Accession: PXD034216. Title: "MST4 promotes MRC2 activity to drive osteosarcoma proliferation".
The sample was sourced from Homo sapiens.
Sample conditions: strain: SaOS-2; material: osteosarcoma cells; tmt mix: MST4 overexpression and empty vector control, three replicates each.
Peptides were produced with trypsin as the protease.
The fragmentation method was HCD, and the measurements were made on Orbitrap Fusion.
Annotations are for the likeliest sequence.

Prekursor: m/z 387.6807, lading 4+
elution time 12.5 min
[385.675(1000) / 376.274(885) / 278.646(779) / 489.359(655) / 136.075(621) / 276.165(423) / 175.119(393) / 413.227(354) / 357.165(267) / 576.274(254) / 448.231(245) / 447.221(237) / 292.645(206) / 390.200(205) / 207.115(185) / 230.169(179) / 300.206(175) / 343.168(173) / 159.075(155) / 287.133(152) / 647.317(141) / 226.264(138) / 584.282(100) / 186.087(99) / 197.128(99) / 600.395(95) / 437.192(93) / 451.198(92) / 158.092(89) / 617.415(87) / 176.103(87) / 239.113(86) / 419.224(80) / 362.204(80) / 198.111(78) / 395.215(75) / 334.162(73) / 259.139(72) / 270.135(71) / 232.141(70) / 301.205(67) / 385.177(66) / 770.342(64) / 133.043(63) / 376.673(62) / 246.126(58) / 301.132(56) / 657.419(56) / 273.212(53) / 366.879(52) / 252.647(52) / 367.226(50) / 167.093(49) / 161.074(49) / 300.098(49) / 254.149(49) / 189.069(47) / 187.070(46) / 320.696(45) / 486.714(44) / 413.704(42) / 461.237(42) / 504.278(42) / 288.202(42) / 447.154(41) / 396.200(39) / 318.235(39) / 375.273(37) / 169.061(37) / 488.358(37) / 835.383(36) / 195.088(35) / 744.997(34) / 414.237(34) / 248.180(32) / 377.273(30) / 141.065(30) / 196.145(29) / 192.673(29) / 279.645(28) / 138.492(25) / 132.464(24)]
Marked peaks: 175.12 (y1), 276.17 (y2), 413.23 (y3), 207.12 (y3++), 835.38 (y7), 390.20 (b1), 447.22 (b2), 584.28 (b3), 292.65 (b3++), 357.17 (b4++), 770.34 (b5), 385.68 (b5++), 451.20 (b6++), 486.71 (b7++), 158.09 (y1-NH3), 259.14 (y2-NH3), 395.22 (y3-H2O), 396.20 (y3-NH3), 198.11 (y3-H2O++), 279.65 (y4-H2O++), 376.67 (b5-H2O++), 362.20 (a1), 419.22 (a2), 159.08 (EG-CO internal), 161.07 (GM-CO internal), 167.09 (GH-CO internal), 169.06 (EG-H2O internal), 187.07 (EG internal), 189.07 (GM internal), 195.09 (GH internal), 239.11 (HT internal), 133.04 (Imm-C(cam)), 136.08 (Imm-Y), 230.17 (whole tag)
Top candidate: [TMT6plex]-C[Carbamidomethyl]GHEGMAYHTR
Assignment confidence: 0.99
Alternatives: -
Modified residues: a TMT 6/10/11-plex tag on the N-terminus and carbamidomethylation on C1
Elemental formula: C61[13C]4H99N20[15N]O19S2
Intensity explained: 50%
Precursor neutral mass: 1546.694 Da
Residues the ladder does not order: none